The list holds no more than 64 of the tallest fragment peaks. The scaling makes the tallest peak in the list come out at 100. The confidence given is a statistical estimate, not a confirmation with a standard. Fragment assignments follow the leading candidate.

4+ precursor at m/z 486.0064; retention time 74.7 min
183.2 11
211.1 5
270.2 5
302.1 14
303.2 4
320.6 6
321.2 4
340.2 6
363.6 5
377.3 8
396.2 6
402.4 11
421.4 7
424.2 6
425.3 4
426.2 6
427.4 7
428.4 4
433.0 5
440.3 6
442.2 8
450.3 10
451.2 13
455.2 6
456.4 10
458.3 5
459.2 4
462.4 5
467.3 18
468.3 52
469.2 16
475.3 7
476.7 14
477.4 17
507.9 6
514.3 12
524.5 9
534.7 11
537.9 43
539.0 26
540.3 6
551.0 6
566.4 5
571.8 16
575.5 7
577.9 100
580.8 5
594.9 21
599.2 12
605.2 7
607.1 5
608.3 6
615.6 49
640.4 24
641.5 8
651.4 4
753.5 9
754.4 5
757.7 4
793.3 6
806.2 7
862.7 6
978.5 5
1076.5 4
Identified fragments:
mz,ion
183.2,a2+
211.1,b2+
340.2,b3+
402.4,y4+
455.2,b4+
514.3,b13+++
534.7,y14+++
537.9,b14+++
551.0,y10++
577.9,y15+++
594.9,b10++
599.2,b16+++ or y11-H2O++
608.3,y11++
615.6,y16+++
640.4,y6+
641.5,y6+ iso1
651.4,b11++
753.5,y7+
754.4,y7+ iso1
862.7,b15++
Match: PIEDRDDAYLITHALAK (0.99)
Modified residues: none
Monoisotopic mass: 1940.0003 Da
Precursor mass error: -2.0 ppm
Intensity explained: 47%
Bond coverage: 11 of 16
From protein: Uracil phosphoribosyltransferase (upp, A0A558GEF9)
Protein's organism: Haloferax volcanii
Observed mass: 1939.996 Da
Order not fixed by the main ion series: R5-D6, A8-L10, T12-H13, A16-K17

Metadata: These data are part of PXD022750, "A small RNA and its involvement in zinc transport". Sampled organism(s): Haloferax volcanii. Sample conditions: strain: H66; genotype: wild type; material: cells; extract: cytosolic fraction; medium: Hv-Ca medium with uracil; time: exponential phase (OD650 0.6-0.74). Proteins were proteolysed with trypsin. Fragment spectra were generated by CID and measured on LTQ Orbitrap Velos. Fragments were measured at unit resolution, so match them within 0.5 m/z.